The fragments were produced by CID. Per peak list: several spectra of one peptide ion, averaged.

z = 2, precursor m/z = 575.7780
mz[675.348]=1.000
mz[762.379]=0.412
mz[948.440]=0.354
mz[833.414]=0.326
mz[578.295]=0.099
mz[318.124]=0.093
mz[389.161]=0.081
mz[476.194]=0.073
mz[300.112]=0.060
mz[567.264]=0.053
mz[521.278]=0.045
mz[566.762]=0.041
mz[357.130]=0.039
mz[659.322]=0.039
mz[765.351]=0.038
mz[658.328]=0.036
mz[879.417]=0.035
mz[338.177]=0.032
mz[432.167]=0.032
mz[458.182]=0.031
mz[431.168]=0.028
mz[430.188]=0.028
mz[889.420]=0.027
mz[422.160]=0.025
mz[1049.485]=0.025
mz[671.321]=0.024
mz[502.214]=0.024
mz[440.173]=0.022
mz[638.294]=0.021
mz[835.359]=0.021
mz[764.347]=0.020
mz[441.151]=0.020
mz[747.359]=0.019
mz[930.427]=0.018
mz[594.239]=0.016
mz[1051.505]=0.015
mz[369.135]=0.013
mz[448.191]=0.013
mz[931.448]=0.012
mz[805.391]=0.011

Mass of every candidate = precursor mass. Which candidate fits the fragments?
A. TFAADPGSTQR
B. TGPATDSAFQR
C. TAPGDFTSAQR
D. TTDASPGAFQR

Selected: D, TTDASPGAFQR. Series b and y, matched ions: 2 for A, 2 for B, 1 for C and 11 for D.

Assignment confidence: high
Fragment ions: 300.112 b3-H2O, 318.124 b3, 338.177 y6 2+, 389.161 b4, 448.191 a5, 458.182 b5-H2O, 476.194 b5, 521.278 y4, 566.762 prec-H2O 2+, 567.264 prec-H2O 2+ iso1, 578.295 y5, 658.328 y6-NH3, 675.348 y6, 762.379 y7, 833.414 y8, 930.427 y9-H2O, 948.440 y9, 1049.485 y10